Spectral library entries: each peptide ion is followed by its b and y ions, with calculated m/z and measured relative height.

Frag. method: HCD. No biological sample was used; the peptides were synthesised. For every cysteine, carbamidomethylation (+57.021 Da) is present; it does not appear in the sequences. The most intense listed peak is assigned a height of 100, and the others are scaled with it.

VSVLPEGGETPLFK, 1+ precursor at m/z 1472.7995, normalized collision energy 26
294.181 4 y2
399.260 3 b4
504.318 57 y4
605.366 34 y5
734.408 5 y6
791.430 10 y7
848.451 33 y8
868.441 7 b9
969.489 34 b10
1074.547 100 y10
1179.626 9 b12
1187.631 18 y11
1286.699 6 y12
1326.694 19 b13

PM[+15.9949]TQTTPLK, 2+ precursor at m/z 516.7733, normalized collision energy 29
147.113 62 y1
245.095 75 b2
260.197 8 y2
346.143 13 b3
357.250 76 y3
468.247 14 y8(2+)
474.202 9 b4
559.345 15 y5
575.249 10 b5
676.297 30 b6
687.404 12 y6
788.451 100 y7
886.434 12 b8
935.487 34 y8

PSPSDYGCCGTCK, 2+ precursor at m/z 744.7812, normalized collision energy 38
147.113 41 y1
185.092 100 b2
307.143 81 y2
465.213 33 y4
625.243 41 y5
652.739 25 y11(2+)
842.295 73 y7
1005.359 80 y8
1120.386 47 y9
1207.418 53 y10

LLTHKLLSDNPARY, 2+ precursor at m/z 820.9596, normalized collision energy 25
182.081 1 y1
227.175 9 b2
328.223 4 b3
338.182 4 y2
409.219 3 y3
465.282 34 b4
506.272 22 y4
588.822 9 y10(2+)
593.377 73 b5
620.315 86 y5
657.352 81 y11(2+)
706.461 50 b6
707.875 100 y12(2+)
730.423 52 b13(2+)
735.342 17 y6
764.418 17 y13(2+)
819.545 44 b7
822.374 68 y7
906.577 8 b8
935.458 61 y8
1021.604 40 b9
1048.542 93 y9
1135.647 9 b10
1176.637 44 y10
1303.737 2 b12
1313.696 7 y11
1414.744 5 y12

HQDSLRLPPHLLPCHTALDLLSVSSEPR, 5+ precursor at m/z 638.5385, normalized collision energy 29
175.119 5 y1
266.125 3 b2
272.172 26 y2
288.143 4 y5(2+)
337.677 4 y6(2+)
381.152 1 b3
381.193 1 y7(2+)
394.544 7 b10(3+)
401.214 6 y3
425.730 1 b7(2+)
432.239 8 b11(3+)
437.735 1 y8(2+)
469.933 9 b12(3+)
474.257 3 b8(2+)
488.246 25 y4
522.783 4 b9(2+)
551.791 30 y10(2+)
575.278 88 y5
591.312 11 b10(2+)
601.314 2 b15(3+)
608.333 3 y11(2+)
632.328 5 y17(3+)
634.997 3 b16(3+)
647.854 10 b11(2+)
658.676 8 b17(3+)
674.347 22 y6
694.375 2 y13(2+)
696.370 11 b18(3+)
704.396 14 b12(2+)
734.713 100 b19(3+)
761.379 47 y7
772.407 31 b20(3+)
780.411 2 y21(3+)
810.102 4 b21(3+)
832.938 1 b14(2+)
839.113 5 b22(3+)
850.453 2 b7
874.463 5 y8
901.468 3 b15(2+)
1101.565 5 b19(2+)
1102.574 3 y10
1158.108 2 b20(2+)

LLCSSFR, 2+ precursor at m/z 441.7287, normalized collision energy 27
175.119 3 y1
227.175 13 b2
322.187 1 y2
328.645 9 y5(2+)
385.187 6 y6(2+)
387.206 2 b3
409.219 4 y3
496.251 22 y4
656.282 100 y5
769.366 16 y6

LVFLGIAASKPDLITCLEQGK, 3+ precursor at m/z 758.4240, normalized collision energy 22
147.113 1 y1
204.134 4 y2
213.160 35 b2
332.193 4 y3
360.228 38 b3
367.679 1 y6(2+)
418.203 9 y7(2+)
461.235 5 y4
473.312 19 b4
474.745 4 y8(2+)
530.334 15 b5
574.320 3 y5
637.326 12 y11(2+)
643.418 17 b6
663.395 5 b13(2+)
701.374 12 y12(2+)
714.455 12 b7
719.937 5 b14(2+)
734.350 9 y6
744.890 18 y13(2+)
770.461 3 b15(2+)
780.409 35 y14(2+)
785.492 7 b8
815.927 70 y15(2+)
835.398 21 y7
872.469 24 y16(2+)
900.980 100 y17(2+)
948.482 5 y8
957.522 26 y18(2+)
971.540 1 b18(2+)
1000.619 4 b10
1031.056 57 y19(2+)
1080.590 3 y20(2+)
1273.646 6 y11
1325.783 4 b13
1438.867 2 b14

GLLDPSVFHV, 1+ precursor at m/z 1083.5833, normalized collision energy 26
255.145 18 y2
402.214 30 y3
682.377 13 b7
685.367 100 y6
800.394 14 y7
829.445 20 b8
966.504 30 b9

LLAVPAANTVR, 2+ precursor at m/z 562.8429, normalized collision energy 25
175.119 1 y1
227.175 17 b2
298.213 38 b3
364.706 13 y7(2+)
397.281 16 b4
414.240 4 y8(2+)
449.759 1 y9(2+)
489.278 1 y4
494.334 1 b5
506.301 1 y10(2+)
560.315 1 y5
631.352 2 y6
728.405 100 y7
827.473 6 y8
898.510 20 y9
1011.595 1 y10

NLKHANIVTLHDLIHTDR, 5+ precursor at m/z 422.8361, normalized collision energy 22
175.119 9 y1
228.134 9 b2
264.630 10 y4(2+)
282.666 6 b5(2+)
321.172 6 y5(2+)
336.174 43 y8(3+)
339.688 7 b6(2+)
373.868 10 y9(3+)
377.714 9 y6(2+)
391.194 60 y3
407.551 29 y10(3+)
414.575 9 b11(3+)
435.227 58 y7(2+)
440.574 46 y11(3+)
478.268 27 y12(3+)
490.612 23 b13(3+)
496.288 24 b9(2+)
503.757 100 y8(2+)
516.283 10 y13(3+)
528.253 23 y4
560.299 11 y9(2+)
585.648 39 y15(3+)
610.823 73 y10(2+)
660.357 48 y11(2+)
735.415 7 b13(2+)

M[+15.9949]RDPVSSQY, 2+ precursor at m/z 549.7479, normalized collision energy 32
182.081 28 y1
258.615 4 b4(2+)
304.144 4 b2
308.150 9 b5(2+)
310.140 9 y2
351.666 16 b6(2+)
395.182 2 b7(2+)
397.172 3 y3
419.171 22 b3
459.211 1 b8(2+)
484.204 2 y4
516.224 14 b4
615.292 100 b5
680.325 1 y6
702.324 42 b6
789.356 26 b7
917.415 23 b8